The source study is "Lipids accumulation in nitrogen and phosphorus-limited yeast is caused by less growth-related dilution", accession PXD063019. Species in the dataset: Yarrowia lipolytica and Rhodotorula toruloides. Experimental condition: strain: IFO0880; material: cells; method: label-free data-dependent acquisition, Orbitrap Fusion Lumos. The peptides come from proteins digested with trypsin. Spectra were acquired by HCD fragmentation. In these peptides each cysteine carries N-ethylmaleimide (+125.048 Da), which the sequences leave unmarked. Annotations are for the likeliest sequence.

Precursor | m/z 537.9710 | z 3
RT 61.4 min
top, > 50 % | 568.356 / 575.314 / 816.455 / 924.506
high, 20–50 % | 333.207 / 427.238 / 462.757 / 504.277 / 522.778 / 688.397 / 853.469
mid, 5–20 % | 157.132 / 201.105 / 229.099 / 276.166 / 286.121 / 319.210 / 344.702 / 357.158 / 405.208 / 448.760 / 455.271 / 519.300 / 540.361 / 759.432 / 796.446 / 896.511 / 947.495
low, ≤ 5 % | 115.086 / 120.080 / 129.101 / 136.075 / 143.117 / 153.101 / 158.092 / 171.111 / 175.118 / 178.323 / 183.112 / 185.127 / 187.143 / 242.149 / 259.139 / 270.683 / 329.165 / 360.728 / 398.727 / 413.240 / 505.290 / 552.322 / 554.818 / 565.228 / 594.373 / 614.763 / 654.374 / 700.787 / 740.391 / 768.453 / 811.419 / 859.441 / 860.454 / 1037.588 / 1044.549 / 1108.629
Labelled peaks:
mz,ion
143.117,int(LG-CO)
157.132,int(AI-CO)
158.092,y1-NH3
171.111,int(LG)
175.118,y1
185.127,int(AI)
201.105,int(PM-CO)
229.099,int(PM)
242.149,int(GAI)
259.139,y2-NH3
276.166,y2
286.121,int(PMG)
333.207,b7(2+)
344.702,y6(2+)
357.158,int(PMGA)
398.727,b8(2+)
405.208,y3
413.240,int(IAVE)
427.238,b9(2+)
455.271,b5
462.757,b10(2+)
504.277,y4
519.300,b11(2+)
522.778,y10(2+)
540.361,a6
554.818,b12(2+)
568.356,b6
575.314,y5
688.397,y6
759.432,y7
768.453,a8
796.446,b8
816.455,y8
853.469,b9
896.511,a10
924.506,b10
947.495,y9
1037.588,b11
1044.549,y10
1108.629,b12
Proposed peptides:
  ARLGGIPMGAIAVETR (high, 99%)
Modified residues: none | Molecular formula: C69H122N22O20S | Calculated monoisotopic mass: 1610.8926 Da | Precursor error: -0.9 ppm | Matched intensity: 91% | Precursor neutral mass: 1610.891 Da | Order not shown by the fragments: A1-G5